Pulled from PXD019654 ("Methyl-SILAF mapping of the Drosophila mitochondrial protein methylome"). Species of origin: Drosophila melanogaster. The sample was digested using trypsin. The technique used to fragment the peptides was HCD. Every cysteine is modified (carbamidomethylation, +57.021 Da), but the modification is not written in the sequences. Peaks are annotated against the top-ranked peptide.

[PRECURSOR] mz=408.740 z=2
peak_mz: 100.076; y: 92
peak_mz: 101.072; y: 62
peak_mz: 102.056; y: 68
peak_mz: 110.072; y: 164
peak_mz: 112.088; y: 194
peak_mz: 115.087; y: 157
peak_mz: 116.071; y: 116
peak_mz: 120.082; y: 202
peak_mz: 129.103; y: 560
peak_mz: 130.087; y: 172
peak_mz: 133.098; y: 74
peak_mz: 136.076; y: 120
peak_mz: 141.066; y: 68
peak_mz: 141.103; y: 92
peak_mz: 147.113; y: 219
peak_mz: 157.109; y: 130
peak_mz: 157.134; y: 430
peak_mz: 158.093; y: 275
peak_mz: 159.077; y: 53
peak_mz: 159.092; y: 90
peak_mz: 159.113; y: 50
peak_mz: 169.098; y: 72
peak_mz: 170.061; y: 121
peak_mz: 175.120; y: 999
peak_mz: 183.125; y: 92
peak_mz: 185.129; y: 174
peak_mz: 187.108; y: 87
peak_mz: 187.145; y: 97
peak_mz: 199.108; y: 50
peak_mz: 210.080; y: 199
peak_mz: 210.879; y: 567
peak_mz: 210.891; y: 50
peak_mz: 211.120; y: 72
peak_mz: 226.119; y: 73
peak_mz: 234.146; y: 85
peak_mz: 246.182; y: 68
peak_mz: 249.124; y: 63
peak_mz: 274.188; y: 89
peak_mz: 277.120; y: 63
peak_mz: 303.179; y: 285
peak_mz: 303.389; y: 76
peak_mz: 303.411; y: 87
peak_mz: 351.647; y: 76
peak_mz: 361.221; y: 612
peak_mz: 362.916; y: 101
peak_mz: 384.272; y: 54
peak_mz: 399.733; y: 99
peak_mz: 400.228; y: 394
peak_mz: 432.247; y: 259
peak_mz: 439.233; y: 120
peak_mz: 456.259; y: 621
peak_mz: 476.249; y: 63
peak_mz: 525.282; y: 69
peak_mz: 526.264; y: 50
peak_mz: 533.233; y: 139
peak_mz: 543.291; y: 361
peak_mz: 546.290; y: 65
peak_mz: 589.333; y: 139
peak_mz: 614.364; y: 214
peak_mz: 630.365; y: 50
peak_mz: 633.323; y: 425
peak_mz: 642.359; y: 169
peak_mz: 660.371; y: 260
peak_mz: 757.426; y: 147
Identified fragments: {"175.120": "y1", "274.188": "y2", "361.221": "y3", "476.249": "y4", "589.333": "y5", "660.371": "y6", "456.259": "b4", "543.291": "b5", "642.359": "b6", "157.109": "y1-H2O", "158.093": "y1-NH3", "211.120": "b2-NH3", "439.233": "b4-NH3", "525.282": "b5-H2O", "526.264": "b5-NH3", "614.364": "a6", "399.733": "precursor-H2O^2", "400.228": "precursor-NH3^2", "112.088": "immonium R-NH3"}
Proposed peptide: RAIDSVR, probability 99%
Intensity explained: 43% | Bond coverage: 6 of 6 | From protein: MICOS complex subunit Mic60 (Mitofilin, P91928) | Position in protein: 419-425 | Protein's organism: Drosophila melanogaster | Precursor neutral mass: 815.465 Da | Residues whose order the peaks leave open: none